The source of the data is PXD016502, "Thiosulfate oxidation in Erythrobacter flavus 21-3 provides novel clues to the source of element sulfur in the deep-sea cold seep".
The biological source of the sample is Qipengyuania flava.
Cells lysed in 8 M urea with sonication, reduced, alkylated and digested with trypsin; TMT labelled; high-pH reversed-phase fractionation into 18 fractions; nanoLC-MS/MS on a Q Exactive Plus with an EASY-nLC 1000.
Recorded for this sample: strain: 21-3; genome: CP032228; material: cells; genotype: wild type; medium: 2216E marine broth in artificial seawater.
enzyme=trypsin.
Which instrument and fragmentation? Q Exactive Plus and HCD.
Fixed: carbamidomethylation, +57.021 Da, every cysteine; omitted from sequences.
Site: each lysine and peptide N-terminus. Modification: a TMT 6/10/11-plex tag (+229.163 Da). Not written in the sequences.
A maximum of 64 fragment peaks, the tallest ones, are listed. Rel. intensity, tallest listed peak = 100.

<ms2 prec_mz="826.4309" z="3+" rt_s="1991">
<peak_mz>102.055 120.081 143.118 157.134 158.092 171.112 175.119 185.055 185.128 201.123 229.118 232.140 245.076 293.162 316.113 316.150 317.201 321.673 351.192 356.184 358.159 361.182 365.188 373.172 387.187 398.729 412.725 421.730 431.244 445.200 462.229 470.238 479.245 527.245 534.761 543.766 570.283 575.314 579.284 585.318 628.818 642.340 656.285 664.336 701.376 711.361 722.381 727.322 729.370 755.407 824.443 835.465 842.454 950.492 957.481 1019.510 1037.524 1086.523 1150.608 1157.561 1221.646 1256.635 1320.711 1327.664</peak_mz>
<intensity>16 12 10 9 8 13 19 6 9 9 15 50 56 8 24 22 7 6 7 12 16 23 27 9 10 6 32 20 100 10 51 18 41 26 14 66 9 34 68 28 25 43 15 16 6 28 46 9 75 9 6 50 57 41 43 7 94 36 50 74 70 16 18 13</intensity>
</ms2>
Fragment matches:
m/z 102.055: imm(E)
m/z 120.081: imm(F)
m/z 143.118: int. AV-CO
m/z 157.134: int. AL-CO
m/z 158.092: y1-NH3+
m/z 171.112: int. AV
m/z 175.119: y1+
m/z 185.128: int. AL
m/z 201.123: int. SL
m/z 229.118: int. LD
m/z 232.140: y2+
m/z 245.076: int. DE
m/z 316.113: int. DEA
m/z 316.150: int. SLD
m/z 317.201: b1+
m/z 358.159: int. LDE
m/z 361.182: y3+
m/z 373.172: int. GSLD
m/z 387.187: int. ALSD
m/z 431.244: b2+
m/z 445.200: y4-NH3+
m/z 462.229: y4+
m/z 527.245: int. PGGSLD
m/z 575.314: y5+
m/z 585.318: b4+
m/z 642.340: b5+
m/z 701.376: a6+
m/z 711.361: b6-H2O+
m/z 722.381: y6+
m/z 729.370: b6+
m/z 824.443: b7-H2O+
m/z 835.465: y7+
m/z 842.454: b7+
m/z 950.492: y8+
m/z 957.481: b8+
m/z 1019.510: y9-H2O+
m/z 1037.524: y9+
m/z 1086.523: b9+
m/z 1150.608: y10+
m/z 1157.561: b10+
m/z 1221.646: y11+
m/z 1256.635: b11+
m/z 1320.711: y12+
m/z 1327.664: b12+
Leading candidate: SNPGGSLDEAVALSDLFLTEGR, 99%
Theoretical neutral mass: 2476.2648 Da
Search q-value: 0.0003